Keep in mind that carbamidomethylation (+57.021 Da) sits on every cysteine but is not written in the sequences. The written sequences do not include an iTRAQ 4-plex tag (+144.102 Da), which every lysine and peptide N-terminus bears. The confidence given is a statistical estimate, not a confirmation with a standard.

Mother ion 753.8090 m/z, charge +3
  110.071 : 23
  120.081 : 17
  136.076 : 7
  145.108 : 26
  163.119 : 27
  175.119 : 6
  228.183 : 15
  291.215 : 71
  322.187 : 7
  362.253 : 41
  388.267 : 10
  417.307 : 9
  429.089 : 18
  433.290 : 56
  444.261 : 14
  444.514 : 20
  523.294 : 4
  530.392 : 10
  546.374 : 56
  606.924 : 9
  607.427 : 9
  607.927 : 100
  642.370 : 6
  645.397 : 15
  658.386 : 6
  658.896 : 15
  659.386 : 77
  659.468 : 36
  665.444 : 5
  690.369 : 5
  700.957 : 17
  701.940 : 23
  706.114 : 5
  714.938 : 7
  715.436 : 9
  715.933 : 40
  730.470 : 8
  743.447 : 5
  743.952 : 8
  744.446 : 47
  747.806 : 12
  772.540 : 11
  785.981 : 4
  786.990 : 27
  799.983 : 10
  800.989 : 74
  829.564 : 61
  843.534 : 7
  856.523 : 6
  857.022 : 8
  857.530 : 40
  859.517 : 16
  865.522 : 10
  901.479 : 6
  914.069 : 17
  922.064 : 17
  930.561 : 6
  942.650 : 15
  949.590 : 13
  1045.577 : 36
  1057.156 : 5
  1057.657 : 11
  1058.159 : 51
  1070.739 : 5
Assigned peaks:
y1 +K 291.215
y2 +A 362.253
y3 +A 433.290
y4 +L 546.374
y6 +LL 772.540
y7 +G 829.564
y8 +I 942.650
y9²⁺ +K 607.927
y10²⁺ +D 665.444
y11²⁺ +A 700.957
y14²⁺ +EAE 865.522
y15²⁺ +L 922.064
b1 +K 417.307
b2 +L 530.392
b4 +EA 730.470
b5 +E 859.517
b6 +A 930.561
b7 +D 1045.577
b7²⁺ 523.294
b8²⁺ +K 659.386
b9²⁺ +I 715.933
b10²⁺ +G 744.446
b11²⁺ +L 800.989
b12²⁺ +L 857.530
b13²⁺ +L 914.069
b14²⁺ +A 949.590
y14-H2O²⁺ 856.523
precursor-H2O³⁺ 747.806
y14-H2O²⁺+i 857.022
Sequences that fit:
#1 KLEAEADKIGLLLAAK	98%
Modified residues: only the fixed ones
Calculated mass: 2258.4061 Da
Share of listed intensity explained: 65%
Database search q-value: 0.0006
Observed mass: 2258.405 Da
Order taken from the database: E3-A4

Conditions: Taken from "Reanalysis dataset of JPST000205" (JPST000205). The specimen is from Homo sapiens. Recorded for this sample: strain: HCT116; material: cells; health: colorectal cancer; itraq mix: metastatic clone (116, 117) vs non-metastatic parent clone (114, 115). Digestion was done with trypsin. MS used: LTQ Orbitrap Velos.